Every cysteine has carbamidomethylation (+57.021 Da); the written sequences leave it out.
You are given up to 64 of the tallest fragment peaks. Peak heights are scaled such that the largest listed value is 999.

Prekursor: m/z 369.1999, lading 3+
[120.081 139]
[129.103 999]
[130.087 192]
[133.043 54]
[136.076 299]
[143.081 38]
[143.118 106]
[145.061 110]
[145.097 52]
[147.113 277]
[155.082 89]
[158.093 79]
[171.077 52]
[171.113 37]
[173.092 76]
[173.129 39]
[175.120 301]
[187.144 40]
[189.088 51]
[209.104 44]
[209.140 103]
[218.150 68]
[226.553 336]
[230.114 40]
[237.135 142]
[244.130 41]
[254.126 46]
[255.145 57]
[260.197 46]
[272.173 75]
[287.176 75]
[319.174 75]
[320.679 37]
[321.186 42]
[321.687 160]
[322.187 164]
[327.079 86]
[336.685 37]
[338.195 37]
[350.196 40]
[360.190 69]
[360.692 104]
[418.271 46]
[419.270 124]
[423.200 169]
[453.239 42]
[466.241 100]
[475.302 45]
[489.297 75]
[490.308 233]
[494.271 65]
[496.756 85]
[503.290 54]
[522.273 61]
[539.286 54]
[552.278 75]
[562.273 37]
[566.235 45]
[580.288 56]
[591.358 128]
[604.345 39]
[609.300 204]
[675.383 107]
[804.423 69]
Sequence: LSTEAEKTAR, 90%
Mods: none
Theoretical neutral mass: 1104.5775 Da
Precursor mass error: +0.3 ppm
Intensity explained: 14%
Backbone bonds with an ion: 7 of 9
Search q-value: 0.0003
Protein: Probable 2,3-bisphosphoglycerate-independent phosphoglycerate mutase (apgM, A0ABX5QQ66)
Organism: Fervidobacterium changbaicum
Specificity: one end was not made by the enzyme
Annotated peaks:
175.12  y1
675.38  y6
466.24  b9(2+)
496.76  y9(2+)
158.09  y1-17
804.42  y7
475.30  y4
453.24  y8(2+)
604.35  y5
173.13  a2
338.20  y6(2+)

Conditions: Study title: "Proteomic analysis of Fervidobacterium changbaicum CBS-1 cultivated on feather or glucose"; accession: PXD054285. The biological source of the sample is Fervidobacterium changbaicum. Protease used: trypsin. The mass spectrometer used for acquisition was Orbitrap Exploris 480.